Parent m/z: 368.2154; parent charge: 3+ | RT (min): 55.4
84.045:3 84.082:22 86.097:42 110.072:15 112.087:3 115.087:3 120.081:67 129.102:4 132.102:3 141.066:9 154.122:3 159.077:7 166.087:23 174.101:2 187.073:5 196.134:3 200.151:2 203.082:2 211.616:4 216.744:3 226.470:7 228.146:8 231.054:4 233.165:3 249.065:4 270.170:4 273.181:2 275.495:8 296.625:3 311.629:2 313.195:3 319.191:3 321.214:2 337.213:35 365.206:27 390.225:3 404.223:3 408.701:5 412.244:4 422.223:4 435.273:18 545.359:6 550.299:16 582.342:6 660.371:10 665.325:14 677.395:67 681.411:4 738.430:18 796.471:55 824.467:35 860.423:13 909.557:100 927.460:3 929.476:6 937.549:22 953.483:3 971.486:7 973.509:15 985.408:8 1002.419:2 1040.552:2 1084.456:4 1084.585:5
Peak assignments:
166.087,y1 +F
582.342,y4 +RFI
681.411,y5 +V
738.430,y6 +G
228.146,b2 +RA
365.206,b3 +H
422.223,b4 +G
211.616,b4^2
677.395,b6 +VR
824.467,b7 +F
937.549,b8 +I
174.101,b3-H2O^2
660.371,b6-NH3
200.151,a2
337.213,a3
796.471,a7
909.557,a8
86.097,imm(L/I)
110.072,imm(H)
112.087,imm(R-NH3)
120.081,imm(F)
Matches: {"RAHGVRFIF": "99%"}
Precursor error: +4.3 ppm
Intensity explained: 69%
Bond coverage: 7 of 8
From protein: 2-hydroxyacyl-CoA lyase 2 (ILVBL, A1L0T0)
Protein positions: 63-71
Observed mass: 1101.624 Da
Stretches of unproven order: R1-A2

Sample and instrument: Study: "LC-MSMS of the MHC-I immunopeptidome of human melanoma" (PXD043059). Origin (species): Homo sapiens. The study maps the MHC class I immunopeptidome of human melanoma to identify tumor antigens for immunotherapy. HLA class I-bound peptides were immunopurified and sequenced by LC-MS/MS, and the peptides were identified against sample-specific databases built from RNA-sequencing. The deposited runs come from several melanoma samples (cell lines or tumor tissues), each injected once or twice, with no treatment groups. Sample details: extract: MHC class I immunoprecipitated peptides. Note that the peptides were measured with no protease digestion. Acquisition was done on orbitrap.